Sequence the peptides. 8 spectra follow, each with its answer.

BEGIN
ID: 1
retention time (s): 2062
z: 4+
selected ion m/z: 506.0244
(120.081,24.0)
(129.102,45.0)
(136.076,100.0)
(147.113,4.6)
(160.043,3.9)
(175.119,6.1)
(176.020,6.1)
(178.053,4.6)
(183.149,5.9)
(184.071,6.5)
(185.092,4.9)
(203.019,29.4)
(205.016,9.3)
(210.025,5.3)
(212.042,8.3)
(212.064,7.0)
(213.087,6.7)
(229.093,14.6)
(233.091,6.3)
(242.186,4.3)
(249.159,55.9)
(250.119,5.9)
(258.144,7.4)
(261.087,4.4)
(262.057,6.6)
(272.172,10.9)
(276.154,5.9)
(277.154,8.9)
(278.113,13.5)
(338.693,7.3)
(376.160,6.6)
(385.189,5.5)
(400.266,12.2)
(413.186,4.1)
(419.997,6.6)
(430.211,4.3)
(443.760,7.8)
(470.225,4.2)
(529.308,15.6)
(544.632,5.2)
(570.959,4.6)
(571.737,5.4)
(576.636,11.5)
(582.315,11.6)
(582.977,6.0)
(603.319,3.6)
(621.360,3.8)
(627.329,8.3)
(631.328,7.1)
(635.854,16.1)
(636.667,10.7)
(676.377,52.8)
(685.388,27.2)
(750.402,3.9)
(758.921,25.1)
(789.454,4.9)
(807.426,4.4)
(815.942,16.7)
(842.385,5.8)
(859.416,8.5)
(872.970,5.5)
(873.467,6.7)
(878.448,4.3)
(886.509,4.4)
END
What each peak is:
175.119	y1 +R
272.172	y2 +P
400.266	y3 +K
529.308	y4 +E
676.377	y5 +F
338.693	y5(2+)
789.454	y6 +L
886.509	y7 +P
443.760	y7(2+)
635.854	y10(2+) +NRN
685.388	y11(2+) +V
758.921	y12(2+) +F
815.942	y13(2+) +N
872.970	y14(2+) +N
582.315	y14(3+)
636.667	y15(3+) +Y
277.154	b2 +LY
750.402	y12-NH3(2+)
807.426	y13-NH3(2+)
249.159	a2
229.093	internal NN
250.119	internal YN-CO
258.144	internal EK
278.113	internal YN
376.160	internal NNF
120.081	Imm-F
136.076	Imm-Y
873.467	y14(2+) isotope
Matches: {"LYNNFVNRNPLFEKPR": 0.99}
Explained intensity: 64%

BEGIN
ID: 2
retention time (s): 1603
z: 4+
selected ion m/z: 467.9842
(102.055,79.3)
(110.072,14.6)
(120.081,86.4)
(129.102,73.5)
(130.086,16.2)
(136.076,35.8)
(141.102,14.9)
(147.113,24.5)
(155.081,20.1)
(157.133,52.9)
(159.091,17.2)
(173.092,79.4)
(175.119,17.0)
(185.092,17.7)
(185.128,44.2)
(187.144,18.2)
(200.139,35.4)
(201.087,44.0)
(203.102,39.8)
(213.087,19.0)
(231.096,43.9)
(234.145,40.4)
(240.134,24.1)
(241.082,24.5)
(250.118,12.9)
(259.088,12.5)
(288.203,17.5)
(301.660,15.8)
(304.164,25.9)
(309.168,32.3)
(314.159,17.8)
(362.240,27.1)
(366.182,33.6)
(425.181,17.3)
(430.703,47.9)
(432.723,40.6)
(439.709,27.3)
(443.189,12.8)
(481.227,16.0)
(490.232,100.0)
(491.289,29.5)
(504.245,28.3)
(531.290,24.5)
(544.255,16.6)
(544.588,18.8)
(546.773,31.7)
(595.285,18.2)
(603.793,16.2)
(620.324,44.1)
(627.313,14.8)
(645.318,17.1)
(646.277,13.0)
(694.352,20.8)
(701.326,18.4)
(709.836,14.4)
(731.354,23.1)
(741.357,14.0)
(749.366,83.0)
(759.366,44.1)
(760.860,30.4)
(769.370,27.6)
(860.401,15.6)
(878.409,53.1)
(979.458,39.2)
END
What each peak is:
147.113	y1 +K
234.145	y2 +S
362.240	y3 +K
620.324	y5 +EE
749.366	y6 +E
878.409	y7 +E
439.709	y7(2+)
979.458	y8 +T
490.232	y8(2+)
546.773	y9(2+) +L
603.793	y10(2+) +N
185.128	b2 +IA
129.102	y1-H2O
130.086	y1-NH3
301.660	y5-H2O(2+)
731.354	y6-H2O
366.182	y6-H2O(2+)
860.401	y7-H2O
430.703	y7-H2O(2+)
481.227	y8-H2O(2+)
595.285	y10-NH3(2+)
769.370	y13-H2O(2+)
645.318	b6-H2O
759.366	b7-H2O
157.133	a2
173.092	internal AE-CO
185.092	internal TT-H2O
201.087	internal AE
203.102	internal TT
213.087	internal TE-H2O
231.096	internal TE
102.055	Imm-E
120.081	Imm-F
Matches: {"IAEFTTNLTEEEEKSK": 0.99}
Explained intensity: 67%

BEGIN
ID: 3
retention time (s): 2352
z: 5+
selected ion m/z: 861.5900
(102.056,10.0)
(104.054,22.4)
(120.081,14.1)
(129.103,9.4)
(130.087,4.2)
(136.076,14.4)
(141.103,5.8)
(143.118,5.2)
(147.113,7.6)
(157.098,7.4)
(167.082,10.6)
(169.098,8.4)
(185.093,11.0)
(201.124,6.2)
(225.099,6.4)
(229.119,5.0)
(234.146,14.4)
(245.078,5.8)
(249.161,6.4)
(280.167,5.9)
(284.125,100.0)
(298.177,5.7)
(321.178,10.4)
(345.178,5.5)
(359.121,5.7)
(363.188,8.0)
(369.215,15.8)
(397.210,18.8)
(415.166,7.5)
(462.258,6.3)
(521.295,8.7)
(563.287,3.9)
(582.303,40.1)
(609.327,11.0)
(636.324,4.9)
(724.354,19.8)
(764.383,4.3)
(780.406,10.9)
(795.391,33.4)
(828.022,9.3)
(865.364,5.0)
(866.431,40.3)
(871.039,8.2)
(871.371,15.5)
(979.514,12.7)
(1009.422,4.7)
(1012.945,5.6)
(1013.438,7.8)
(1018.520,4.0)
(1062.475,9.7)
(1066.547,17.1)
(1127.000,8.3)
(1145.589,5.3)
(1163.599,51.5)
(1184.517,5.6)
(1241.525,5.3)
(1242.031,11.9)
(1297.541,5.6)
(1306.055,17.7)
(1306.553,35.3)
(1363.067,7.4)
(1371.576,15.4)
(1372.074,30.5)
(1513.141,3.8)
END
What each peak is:
147.113	y1 +K
234.146	y2 +S
363.188	y3 +E
462.258	y4 +V
609.327	y5 +F
724.354	y6 +D
795.391	y7 +A
866.431	y8 +A
979.514	y9 +L
1066.547	y10 +S
1163.599	y11 +P
582.303	y11(2+)
780.406	y15(2+)
129.103	y1-H2O
130.087	y1-NH3
345.178	y3-H2O
1145.589	y11-H2O
1184.517	b9-H2O
280.167	internal LPS-H2O
284.125	internal PAD
298.177	internal LPS
359.121	internal END
369.215	internal PSLA
397.210	internal PADL
415.166	internal MPAD
102.056	Imm-E
104.054	Imm-M
120.081	Imm-F
Matches: {"[+43.0058]-EC[+57.0215]C[+57.0215]EKPLLEKSHC[+57.0215]IAEVENDEMPADLPSLAADFVESK": 0.90}
Explained intensity: 60%

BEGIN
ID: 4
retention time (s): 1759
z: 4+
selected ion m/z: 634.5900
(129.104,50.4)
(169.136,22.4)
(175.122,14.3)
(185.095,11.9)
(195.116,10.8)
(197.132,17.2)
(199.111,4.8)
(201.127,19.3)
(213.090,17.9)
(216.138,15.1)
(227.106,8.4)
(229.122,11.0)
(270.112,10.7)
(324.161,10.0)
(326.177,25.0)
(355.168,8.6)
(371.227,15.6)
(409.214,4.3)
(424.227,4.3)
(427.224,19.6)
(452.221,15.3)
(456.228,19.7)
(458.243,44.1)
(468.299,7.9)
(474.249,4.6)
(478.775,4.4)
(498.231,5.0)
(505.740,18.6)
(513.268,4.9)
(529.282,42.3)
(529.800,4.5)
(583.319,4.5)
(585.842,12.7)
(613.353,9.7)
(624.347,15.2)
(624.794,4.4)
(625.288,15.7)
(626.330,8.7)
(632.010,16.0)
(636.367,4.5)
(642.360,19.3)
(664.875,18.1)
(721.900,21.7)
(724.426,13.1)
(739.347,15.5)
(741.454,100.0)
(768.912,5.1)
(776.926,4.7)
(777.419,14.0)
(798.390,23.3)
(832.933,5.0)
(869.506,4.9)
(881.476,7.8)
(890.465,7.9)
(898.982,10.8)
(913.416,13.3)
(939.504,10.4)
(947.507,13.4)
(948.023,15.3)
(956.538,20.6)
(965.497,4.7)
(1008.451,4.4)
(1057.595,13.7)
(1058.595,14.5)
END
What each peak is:
741.454	y6
371.227	y6(2+)
869.506	y7 +Q
956.538	y8 +S
478.775	y8(2+)
1057.595	y9 +T
585.842	y10(2+) +L
636.367	y11(2+) +T
664.875	y12(2+) +G
721.900	y13(2+) +N
898.982	y16(2+) +PEQ
947.507	y17(2+) +P
632.010	y17(3+)
216.138	b2 +SK
642.360	b6
129.104	y1-H2O
724.426	y6-NH3
939.504	y8-NH3
776.926	y14-H2O(2+)
777.419	y14-NH3(2+)
890.465	y16-NH3(2+)
199.111	b2-NH3
624.347	b6-H2O
474.249	b9-H2O(2+)
324.161	internal PPE
326.177	internal PVE
355.168	internal PEQ
427.224	internal PVET
452.221	internal PPEQ
1058.595	y9 isotope
Matches: {"SKPVETPPEQNGTLTSQPNNRLK": 0.99}
Explained intensity: 54%

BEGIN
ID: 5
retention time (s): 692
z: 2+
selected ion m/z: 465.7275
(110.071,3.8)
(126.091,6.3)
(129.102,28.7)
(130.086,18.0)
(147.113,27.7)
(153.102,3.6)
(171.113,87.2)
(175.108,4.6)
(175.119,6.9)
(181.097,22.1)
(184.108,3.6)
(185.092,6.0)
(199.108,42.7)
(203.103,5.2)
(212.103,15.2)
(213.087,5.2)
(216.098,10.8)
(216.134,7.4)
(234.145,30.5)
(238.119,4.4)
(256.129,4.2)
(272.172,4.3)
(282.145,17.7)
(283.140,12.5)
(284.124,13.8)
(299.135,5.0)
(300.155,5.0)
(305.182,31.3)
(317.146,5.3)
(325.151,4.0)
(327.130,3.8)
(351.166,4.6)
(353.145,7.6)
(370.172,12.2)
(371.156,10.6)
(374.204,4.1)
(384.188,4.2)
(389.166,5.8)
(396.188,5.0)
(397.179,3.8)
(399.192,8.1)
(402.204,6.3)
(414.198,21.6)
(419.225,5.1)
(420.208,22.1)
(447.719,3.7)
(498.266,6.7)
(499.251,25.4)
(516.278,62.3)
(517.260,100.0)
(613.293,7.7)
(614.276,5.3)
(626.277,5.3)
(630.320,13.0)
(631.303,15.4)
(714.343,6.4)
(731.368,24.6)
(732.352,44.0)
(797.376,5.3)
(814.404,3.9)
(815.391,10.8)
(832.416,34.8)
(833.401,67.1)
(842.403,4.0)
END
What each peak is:
147.113	y1 +K
234.145	y2 +S
305.182	y3 +A
420.208	y4 +N[+0.9840]
517.260	y5 +P
631.303	y6 +N
732.352	y7 +T
833.401	y8 +T
199.108	b2 +PT
300.155	b3 +T
414.198	b4 +N
626.277	b6 +PN[+0.9840]
129.102	y1-H2O
130.086	y1-NH3
216.134	y2-H2O
499.251	y5-H2O
613.293	y6-H2O
614.276	y6-NH3
714.343	y7-H2O
815.391	y8-H2O
181.097	b2-H2O
282.145	b3-H2O
396.188	b4-H2O
171.113	a2
175.108	internal TT-CO
184.108	internal NP-CO
185.092	internal PN[+0.9840]-CO
203.103	internal TT
212.103	internal NP
213.087	internal PN[+0.9840]
216.098	internal TN
284.124	internal PN[+0.9840]A
299.135	internal TTN-H2O
317.146	internal TTN
327.130	internal NPN[+0.9840]
371.156	internal PN[+0.9840]AS
Matches: {"PTTNPN[+0.9840]ASK": 0.85}
Explained intensity: 73%

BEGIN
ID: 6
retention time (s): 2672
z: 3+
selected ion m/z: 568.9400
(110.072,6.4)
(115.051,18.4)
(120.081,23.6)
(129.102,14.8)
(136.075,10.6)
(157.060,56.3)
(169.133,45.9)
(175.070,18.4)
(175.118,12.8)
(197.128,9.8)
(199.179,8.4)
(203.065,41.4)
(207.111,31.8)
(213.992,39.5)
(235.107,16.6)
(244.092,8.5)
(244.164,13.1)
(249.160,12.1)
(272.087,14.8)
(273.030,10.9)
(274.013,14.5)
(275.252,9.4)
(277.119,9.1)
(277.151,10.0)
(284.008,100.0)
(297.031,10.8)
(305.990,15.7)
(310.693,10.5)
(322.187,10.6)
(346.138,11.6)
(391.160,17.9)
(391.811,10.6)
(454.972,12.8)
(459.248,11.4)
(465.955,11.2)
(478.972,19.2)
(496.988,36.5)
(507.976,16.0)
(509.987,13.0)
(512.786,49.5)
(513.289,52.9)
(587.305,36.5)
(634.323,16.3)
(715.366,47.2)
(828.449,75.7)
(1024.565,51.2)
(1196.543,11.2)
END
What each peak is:
175.118	y1 +R
322.187	y2 +F
459.248	y3 +H
587.305	y4 +Q
715.366	y5 +Q
828.449	y6 +L
1024.565	y8 +PV
512.786	y8(2+)
634.323	y10(2+) +EN
203.065	b2 +SD
272.087	b3-H2O
175.070	a2
391.160	internal FEN
110.072	Imm-H
120.081	Imm-F
513.289	y8(2+) isotope
Matches: {"SDSFENPVLQQHFR as its M+1 isotope": 0.90}
Explained intensity: 44%

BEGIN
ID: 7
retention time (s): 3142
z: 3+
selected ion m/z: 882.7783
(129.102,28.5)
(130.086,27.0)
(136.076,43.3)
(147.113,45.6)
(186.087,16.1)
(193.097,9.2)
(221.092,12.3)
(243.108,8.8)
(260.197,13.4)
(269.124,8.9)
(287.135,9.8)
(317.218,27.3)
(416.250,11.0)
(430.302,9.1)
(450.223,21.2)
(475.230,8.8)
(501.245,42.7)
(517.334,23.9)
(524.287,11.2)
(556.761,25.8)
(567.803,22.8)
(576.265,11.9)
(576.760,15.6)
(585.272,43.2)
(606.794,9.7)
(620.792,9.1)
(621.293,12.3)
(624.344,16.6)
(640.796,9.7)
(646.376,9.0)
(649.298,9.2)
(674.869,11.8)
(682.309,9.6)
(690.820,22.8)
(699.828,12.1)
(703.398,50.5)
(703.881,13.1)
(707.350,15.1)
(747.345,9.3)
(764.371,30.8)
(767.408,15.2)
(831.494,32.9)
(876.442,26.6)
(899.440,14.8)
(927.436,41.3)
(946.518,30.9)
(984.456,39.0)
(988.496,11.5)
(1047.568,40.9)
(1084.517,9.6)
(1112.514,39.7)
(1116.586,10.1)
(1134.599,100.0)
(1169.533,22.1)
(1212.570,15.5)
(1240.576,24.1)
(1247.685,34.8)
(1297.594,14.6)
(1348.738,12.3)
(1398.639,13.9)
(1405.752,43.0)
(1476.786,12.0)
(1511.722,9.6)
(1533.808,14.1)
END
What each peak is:
147.113	y1 +K
260.197	y2 +I
317.218	y3 +G
430.302	y4 +L
517.334	y5 +S
646.376	y6 +E
703.398	y7 +G
831.494	y8 +K
416.250	y8(2+)
946.518	y9 +D
1047.568	y10 +T
524.287	y10(2+)
1134.599	y11 +S
567.803	y11(2+)
1247.685	y12 +L
624.344	y12(2+)
1348.738	y13 +T
674.869	y13(2+)
1405.752	y14 +G
1476.786	y15 +A
1533.808	y16 +G
767.408	y16(2+)
129.102	y1-H2O
130.086	y1-NH3
1116.586	y11-H2O
747.345	b7-H2O
576.760	b11-H2O(2+)
186.087	internal GQ
193.097	internal GY-CO
221.092	internal GY
243.108	internal GQG
287.135	internal GAGT
136.076	Imm-Y
Matches: {"[+42.0106]-YGPKGYGYGQGAGTLSTDKGESLGIK": 0.90}
Explained intensity: 57%

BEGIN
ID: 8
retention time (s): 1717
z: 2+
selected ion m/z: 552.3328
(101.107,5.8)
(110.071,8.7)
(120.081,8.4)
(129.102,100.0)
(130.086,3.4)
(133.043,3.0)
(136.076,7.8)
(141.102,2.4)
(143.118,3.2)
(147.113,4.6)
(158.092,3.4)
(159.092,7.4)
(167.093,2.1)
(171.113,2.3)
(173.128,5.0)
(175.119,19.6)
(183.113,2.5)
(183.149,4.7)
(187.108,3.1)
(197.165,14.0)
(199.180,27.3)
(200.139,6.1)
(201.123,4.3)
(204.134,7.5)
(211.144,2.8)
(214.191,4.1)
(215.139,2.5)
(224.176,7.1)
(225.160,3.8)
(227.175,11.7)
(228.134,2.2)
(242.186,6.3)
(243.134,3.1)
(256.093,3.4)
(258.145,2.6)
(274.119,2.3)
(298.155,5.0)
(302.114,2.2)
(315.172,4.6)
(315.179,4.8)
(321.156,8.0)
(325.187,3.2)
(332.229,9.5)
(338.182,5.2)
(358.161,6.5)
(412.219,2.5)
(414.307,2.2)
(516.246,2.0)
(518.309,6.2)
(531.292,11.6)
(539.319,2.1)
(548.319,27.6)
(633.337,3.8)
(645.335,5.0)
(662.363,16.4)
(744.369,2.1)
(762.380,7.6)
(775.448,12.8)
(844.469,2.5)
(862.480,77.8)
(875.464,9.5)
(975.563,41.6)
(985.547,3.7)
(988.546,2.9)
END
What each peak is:
175.119	y1 +R
338.182	y2 +Y
548.319	y4 +PI
662.363	y5 +N
775.448	y6 +L
862.480	y7 +S
975.563	y8 +L
242.186	b2 +KL
158.092	y1-NH3
321.156	y2-NH3
531.292	y4-NH3
645.335	y5-NH3
844.469	y7-H2O
224.176	b2-H2O
225.160	b2-NH3
539.319	b5-NH3
101.107	a1
214.191	a2
173.128	internal LS-CO
183.113	internal LS-H2O
183.149	internal PI-CO
200.139	internal LN-CO
201.123	internal LS
211.144	internal PI
228.134	internal LN
325.187	internal LNP
412.219	internal SLNP
136.076	Imm-Y
Matches: {"KLSLNPIYR": 0.99}
Explained intensity: 51%

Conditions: Organism(s): Homo sapiens. Proteins were subjected to digestion with trypsin. The fragmentation method was HCD.